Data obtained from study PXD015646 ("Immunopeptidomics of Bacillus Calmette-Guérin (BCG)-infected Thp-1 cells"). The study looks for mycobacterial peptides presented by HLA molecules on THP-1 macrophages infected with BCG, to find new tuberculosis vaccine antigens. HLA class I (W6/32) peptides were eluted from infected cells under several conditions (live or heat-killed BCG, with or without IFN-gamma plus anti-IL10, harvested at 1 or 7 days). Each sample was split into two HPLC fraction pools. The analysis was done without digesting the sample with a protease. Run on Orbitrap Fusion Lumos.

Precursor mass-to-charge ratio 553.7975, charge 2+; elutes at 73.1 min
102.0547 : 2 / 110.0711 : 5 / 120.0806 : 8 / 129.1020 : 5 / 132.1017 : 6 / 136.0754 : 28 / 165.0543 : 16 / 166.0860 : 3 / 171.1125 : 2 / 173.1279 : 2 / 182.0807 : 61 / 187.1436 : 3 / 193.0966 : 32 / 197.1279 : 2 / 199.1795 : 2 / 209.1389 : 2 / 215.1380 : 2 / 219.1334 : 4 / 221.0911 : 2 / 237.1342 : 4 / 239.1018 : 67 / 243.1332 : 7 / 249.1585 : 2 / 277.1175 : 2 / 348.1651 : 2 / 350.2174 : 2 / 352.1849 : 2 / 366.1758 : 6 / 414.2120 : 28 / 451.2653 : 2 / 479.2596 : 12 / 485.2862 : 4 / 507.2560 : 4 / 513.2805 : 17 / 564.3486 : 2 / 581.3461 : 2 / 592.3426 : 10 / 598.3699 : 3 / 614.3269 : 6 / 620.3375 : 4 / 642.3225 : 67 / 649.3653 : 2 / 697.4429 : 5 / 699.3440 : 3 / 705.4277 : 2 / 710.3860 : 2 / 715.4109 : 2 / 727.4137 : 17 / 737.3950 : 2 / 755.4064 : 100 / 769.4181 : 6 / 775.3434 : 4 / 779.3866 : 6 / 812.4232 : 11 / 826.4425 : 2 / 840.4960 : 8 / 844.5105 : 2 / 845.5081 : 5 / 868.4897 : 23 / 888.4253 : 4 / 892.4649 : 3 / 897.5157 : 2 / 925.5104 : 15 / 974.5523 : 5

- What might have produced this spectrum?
  YIHVELIGY
Posterior probability: 0.99

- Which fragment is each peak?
  - y1 +Y, 182.08
- y2 +G, 239.10
- y3 +I, 352.18
- b3 +YIH, 414.21
- b4 +V, 513.28
- b5 +E, 642.32
- b6 +L, 755.41
- b7 +I, 868.49
- b8 +G, 925.51
- y2-H2O, 221.09
- y7-H2O, 812.42
- b6-H2O, 737.40
- a2, 249.16
- a4, 485.29
- a5, 614.33
- a6, 727.41
- a7, 840.50
- a8, 897.52
- int IG, 171.11
- int HV-CO, 209.14
- int EL-CO, 215.14
- int HV, 237.13
- int EL, 243.13
- int HVE-H2O, 348.17
- int IHV, 350.22
- int HVE, 366.18
- int IHVE, 479.26
- imm E, 102.05
- imm H, 110.07
- imm Y, 136.08

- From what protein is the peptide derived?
  E3 ubiquitin-protein ligase HERC2 (HERC2, O95714, Homo sapiens), residues 2622 to 2630.